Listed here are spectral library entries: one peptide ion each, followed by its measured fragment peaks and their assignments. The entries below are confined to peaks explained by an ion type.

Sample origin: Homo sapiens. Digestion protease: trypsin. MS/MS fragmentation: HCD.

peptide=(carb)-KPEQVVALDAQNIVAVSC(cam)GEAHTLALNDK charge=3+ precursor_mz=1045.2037
129.10(51) y1-H2O+
147.11(15) y1+
200.10(13) internal AQ
200.14(16) internal QV-CO
227.10(17) internal PE
228.13(16) internal QV
243.11(17) internal QN
262.14(11) y2+
300.16(16) internal ALD
314.15(14) internal AQN
315.13(12) internal DAQ
327.20(15) internal QVV
355.16(83) internal PEQ
376.18(31) y3+
398.24(12) internal QVVA
429.17(15) internal DAQN
454.23(57) internal PEQV
489.27(22) y4+
553.30(35) internal PEQVV
560.30(34) y5+
608.31(12) b5-NH3+
624.34(31) internal PEQVVA
668.85(23) b12++
673.39(17) y6+
707.37(13) b6-NH3+
708.33(12) y13++
716.88(12) b13-NH3++
724.40(15) b6+
725.39(17) b13++
774.44(36) y7+
795.44(12) b7+
911.50(28) y8+
982.53(19) y9+
1023.55(27) b9+
1168.59(32) y11+
1319.66(17) b12-NH3+
1328.63(28) y12+
1336.70(19) b12+
1398.64(19) y13-NH3+
1415.66(100) y13+
1514.73(48) y14+
1568.75(14) y15-NH3+
1585.76(78) y15+
1684.83(49) y16+
Confidence: confident, 99%

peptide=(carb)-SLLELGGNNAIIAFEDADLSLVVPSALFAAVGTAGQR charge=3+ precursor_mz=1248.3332
120.08(7) imm. F
175.12(5) y1+
201.12(4) internal LS
226.12(22) b2-H2O+
228.13(4) internal LGG
243.13(12) internal LE
244.13(24) b2+
256.13(4) internal PSA
329.22(5) a3+
356.22(6) internal LLE
357.21(47) b3+
360.20(7) y3+
431.14(3) internal EDAD
431.24(6) y4+
486.26(57) b4+
532.28(8) y5+
589.30(28) y6+
599.34(16) b5+
656.37(11) b6+
673.37(6) y14++
688.37(12) y7+
759.41(15) y8+
830.45(12) y9+
924.45(4) b9-NH3+
941.47(8) b9+
977.52(13) y10+
1012.50(33) b10+
1090.59(8) y11+
1108.57(4) b11-NH3+
1125.59(7) b11+
1161.63(4) y12+
1221.66(4) b12-NH3+
1345.72(100) y14+
1444.79(31) y15+
1543.85(15) y16+
Confidence: confident, 99%

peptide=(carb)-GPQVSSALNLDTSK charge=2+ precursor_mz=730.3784
101.07(33) imm. Q
129.10(25) y1-H2O+
130.09(12) y1-NH3+
147.11(19) y1+
198.09(9) b2+
234.14(15) y2+
309.12(14) b3-NH3+
325.19(14) internal PQV
326.15(52) b3+
330.17(21) internal LDT
335.19(14) y3+
397.22(9) a4+
425.21(22) b4+
450.22(18) y4+
563.31(10) y5+
677.35(24) y6+
680.36(18) y13++
790.43(18) y7+
861.47(15) y8+
948.50(34) y9+
1017.52(11) y10-H2O+
1035.53(100) y10+
1134.60(36) y11+
Confidence: confident, 99%